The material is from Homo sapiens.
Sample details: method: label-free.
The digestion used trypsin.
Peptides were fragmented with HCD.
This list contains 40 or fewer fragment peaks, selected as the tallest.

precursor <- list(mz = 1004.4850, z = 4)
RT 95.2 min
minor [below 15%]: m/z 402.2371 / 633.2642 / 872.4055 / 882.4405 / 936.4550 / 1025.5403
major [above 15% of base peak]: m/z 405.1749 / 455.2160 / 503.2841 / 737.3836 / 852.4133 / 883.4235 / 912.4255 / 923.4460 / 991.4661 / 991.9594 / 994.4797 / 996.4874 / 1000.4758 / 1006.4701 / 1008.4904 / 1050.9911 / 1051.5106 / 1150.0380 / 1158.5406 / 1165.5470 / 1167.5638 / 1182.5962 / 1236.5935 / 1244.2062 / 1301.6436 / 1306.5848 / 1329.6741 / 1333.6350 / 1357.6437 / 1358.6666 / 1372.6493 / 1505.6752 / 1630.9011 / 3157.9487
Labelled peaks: 402.2371 is y4+, 503.2841 is y5+, 737.3836 is y7+, 852.4133 is y8+, 923.4460 is y9+, 994.4797 is y10+, 1051.5106 is y11+, 1165.5470 is y12+, 1236.5935 is y13+, 1000.4758 is y20++, 1050.9911 is y21++, 1158.5406 is y23++, 1182.5962 is b11+, 1329.6741 is b12+, 1008.4904 is b18++, 1333.6350 is b24++, 991.4661 is y20-H2O++, 991.9594 is y20-NH3++, 1150.0380 is y23-NH3++, 405.1749 is internal FQE, 455.2160 is internal PLED
Leading candidate: EKAQPLEDLASFQELSQTPGHTEELANGAADSFTSAPK
How sure: 90%
Error: -0.5 ppm; Matched intensity: 67%; Bond coverage: 15 of 37; From protein: Proliferation marker protein Ki-67 (MKI67, P46013); Protein positions: 2910-2947; Neutral mass: 4013.911 Da; Stretches of unproven order: E1-S11, Q13-L15, S16-Q17, P19-E24, S32-F33, S35-K38